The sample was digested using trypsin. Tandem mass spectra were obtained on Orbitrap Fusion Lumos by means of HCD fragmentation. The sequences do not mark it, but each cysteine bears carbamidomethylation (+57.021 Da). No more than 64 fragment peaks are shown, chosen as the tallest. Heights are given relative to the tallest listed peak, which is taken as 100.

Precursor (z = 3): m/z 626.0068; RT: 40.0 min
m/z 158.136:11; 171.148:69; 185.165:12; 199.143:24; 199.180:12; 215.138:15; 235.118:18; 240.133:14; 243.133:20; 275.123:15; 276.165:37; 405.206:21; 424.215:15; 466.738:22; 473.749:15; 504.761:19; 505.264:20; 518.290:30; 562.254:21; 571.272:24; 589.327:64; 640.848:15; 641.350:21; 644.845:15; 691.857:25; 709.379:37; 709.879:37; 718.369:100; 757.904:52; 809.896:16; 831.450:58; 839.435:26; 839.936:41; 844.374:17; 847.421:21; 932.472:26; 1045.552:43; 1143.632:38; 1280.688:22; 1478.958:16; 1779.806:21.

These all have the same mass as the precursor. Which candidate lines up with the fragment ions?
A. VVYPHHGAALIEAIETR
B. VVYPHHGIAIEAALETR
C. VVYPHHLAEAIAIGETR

VVYPHHGAALIEAIETR, candidate A. The b and y ions that match come to 16 for A, 11 for B and 9 for C.

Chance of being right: 0.99
Fragment matches: 171.15 a2, 199.14 b2, 215.14 internal IE-CO, 235.12 internal PH, 243.13 internal IE, 275.12 internal HH, 276.17 y2, 405.21 y3, 466.74 b9²⁺, 518.29 y4, 571.27 internal PHHGAA, 589.33 y5, 640.85 y12²⁺, 641.35 y12²⁺ isotope, 709.38 y13²⁺, 709.88 y13²⁺ isotope, 718.37 y6, 757.90 y14²⁺, 831.45 y7, 839.44 y15²⁺, 839.94 y15²⁺ isotope, 932.47 b9, 1045.55 b10, 1143.63 y11, 1280.69 y12